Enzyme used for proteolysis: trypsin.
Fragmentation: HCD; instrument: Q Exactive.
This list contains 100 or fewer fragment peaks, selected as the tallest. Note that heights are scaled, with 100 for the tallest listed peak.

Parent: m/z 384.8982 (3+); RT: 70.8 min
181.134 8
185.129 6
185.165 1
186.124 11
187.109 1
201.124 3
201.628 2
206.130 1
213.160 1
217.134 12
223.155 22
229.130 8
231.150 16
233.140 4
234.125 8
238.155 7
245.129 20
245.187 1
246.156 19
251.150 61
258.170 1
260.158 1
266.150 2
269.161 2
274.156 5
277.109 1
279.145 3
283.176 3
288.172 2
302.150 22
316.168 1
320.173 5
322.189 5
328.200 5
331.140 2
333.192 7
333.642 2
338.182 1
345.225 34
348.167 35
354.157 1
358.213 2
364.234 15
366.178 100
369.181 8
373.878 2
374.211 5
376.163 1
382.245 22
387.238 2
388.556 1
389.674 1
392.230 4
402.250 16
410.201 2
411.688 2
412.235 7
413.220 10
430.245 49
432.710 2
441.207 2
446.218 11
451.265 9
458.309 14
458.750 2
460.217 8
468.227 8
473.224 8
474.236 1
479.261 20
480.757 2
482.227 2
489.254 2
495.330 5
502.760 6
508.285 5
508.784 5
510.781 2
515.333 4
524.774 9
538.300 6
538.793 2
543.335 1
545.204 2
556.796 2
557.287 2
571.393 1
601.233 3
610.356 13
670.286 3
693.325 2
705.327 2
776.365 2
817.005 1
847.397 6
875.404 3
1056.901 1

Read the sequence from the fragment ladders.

With a charge of 3+, the precursor at m/z 384.8982 amounts to 1151.673 Da as a neutral molecule.

From the C-terminus, the y series, with water plus one proton (19.018) as its origin:
y2 245.187: +226.169 = possibly L/I + L/I
y3 382.245: +137.058 = H
y4 495.330: +113.085 = L/I
y5 610.356: +115.026 = D
Delta mass, final y ion to intact peptide (MH+): 542.32 = a gap (residues unknown)

b ladder (N-terminus first), start = proton (1.007):
b2 186.124: +185.117 = perhaps G + K (order unknown)
b3 283.176: +97.052 = P
b4 430.245: +147.069 = F
b5 543.335: +113.090 = L/I

What the steps support is [gap 185.117]PFLDLH[gap 226.169]; they leave the rest open. Mass does not tell L from I, so L stands for either.

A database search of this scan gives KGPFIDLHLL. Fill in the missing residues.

KG accounts for the 185.117 gap (calc. 185.116).
LL accounts for the 226.169 gap (calc. 226.168).
Calculated mass 1151.670 Da; observed 1151.673 Da.

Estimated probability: 99%
Labelled peaks: {"245.187": "y2", "382.245": "y3", "495.330": "y4", "610.356": "y5", "186.124": "b2", "283.176": "b3", "430.245": "b4", "543.335": "b5", "364.234": "y3-H2O", "266.150": "b3-NH3", "412.235": "b4-H2O", "413.220": "b4-NH3", "402.250": "a4", "515.333": "a5"}